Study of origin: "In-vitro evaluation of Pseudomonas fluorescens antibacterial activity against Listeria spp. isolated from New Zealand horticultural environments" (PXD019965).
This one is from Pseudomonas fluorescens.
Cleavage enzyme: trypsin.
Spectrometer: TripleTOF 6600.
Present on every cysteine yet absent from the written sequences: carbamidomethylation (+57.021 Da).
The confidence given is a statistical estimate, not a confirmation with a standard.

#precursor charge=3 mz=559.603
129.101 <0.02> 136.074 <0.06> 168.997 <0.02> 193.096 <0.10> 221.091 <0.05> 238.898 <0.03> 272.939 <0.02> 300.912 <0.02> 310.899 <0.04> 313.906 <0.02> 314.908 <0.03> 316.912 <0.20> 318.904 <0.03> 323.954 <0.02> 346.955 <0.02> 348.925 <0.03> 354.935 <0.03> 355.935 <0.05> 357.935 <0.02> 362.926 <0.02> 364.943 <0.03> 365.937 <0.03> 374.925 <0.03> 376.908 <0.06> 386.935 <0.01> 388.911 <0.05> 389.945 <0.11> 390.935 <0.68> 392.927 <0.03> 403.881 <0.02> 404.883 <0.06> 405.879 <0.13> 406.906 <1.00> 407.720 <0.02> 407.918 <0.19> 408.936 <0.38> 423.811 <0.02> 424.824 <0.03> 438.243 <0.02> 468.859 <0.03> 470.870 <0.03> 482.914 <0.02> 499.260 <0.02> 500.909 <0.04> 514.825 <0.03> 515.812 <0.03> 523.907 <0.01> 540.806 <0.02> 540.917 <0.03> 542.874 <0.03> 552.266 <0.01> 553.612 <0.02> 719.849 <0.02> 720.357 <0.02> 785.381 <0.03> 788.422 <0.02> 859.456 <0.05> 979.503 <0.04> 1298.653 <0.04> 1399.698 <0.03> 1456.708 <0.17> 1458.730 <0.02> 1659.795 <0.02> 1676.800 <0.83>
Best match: GYGTGAGEAKNTAHNTK
Estimated probability: 90%
Chemical formula: C69H109N23O26
Calculated monoisotopic mass: 1675.7914 Da
Matched intensity: 26%
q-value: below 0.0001
Measured neutral mass: 1675.787 Da
Residues the ladder does not order: G1-Y2, G5-K10, N11-A13, H14-K17
Ion assignments: precursor 1676.800 | y15 1456.708 | a2 193.096 | Imm-Y 136.074 | b2 221.091 | y13 1298.653 | y7 785.381 | y14 1399.698 | y15-NH3++ 720.357 | y15-H2O++ 719.849 | precursor-H2O+++ 553.612 | y1-H2O 129.101 | y4 499.260